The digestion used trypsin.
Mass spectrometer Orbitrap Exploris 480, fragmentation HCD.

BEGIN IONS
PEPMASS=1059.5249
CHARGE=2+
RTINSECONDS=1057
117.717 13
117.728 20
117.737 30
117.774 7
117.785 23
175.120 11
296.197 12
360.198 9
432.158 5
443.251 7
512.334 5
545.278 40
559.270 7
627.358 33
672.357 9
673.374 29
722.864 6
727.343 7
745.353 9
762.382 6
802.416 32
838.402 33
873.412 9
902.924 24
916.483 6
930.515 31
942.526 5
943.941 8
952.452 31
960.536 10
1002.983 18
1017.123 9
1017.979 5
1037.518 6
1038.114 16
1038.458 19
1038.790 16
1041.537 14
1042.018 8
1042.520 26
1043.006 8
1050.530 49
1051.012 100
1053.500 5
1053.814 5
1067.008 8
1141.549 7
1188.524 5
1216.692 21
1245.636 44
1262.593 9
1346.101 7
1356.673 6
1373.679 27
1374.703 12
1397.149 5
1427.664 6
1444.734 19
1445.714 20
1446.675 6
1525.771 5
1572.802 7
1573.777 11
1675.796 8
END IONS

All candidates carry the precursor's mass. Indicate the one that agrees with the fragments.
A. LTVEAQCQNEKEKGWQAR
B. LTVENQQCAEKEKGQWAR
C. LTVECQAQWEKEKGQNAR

C = LTVECQAQWEKEKGQNAR.

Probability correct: 99%
Peaks accounted for: y1 175.120 | y3 360.198 | y5 545.278 | y6 673.374 | y7 802.416 | y8 930.515 | y10 1245.636 | y11 1373.679 | y12 1444.734 | y12 2+ 722.864 | y13 1572.802 | y14 1675.796 | y14 2+ 838.402 | y15 2+ 902.924 | y16 2+ 952.452 | y17 2+ 1002.983 | b4 443.251 | b7 745.353 | b8 873.412 | b10 1188.524 | b13 1573.777 | y9-H2O 1041.537 | y9-NH3 1042.520 | y11-NH3 1356.673 | y16-NH3 2+ 943.941 | b3-H2O 296.197 | b7-H2O 727.343 | b12-H2O 1427.664 | precursor-H2O 2+ 1050.530 | precursor-NH3 2+ 1051.012 | int ECQA 432.158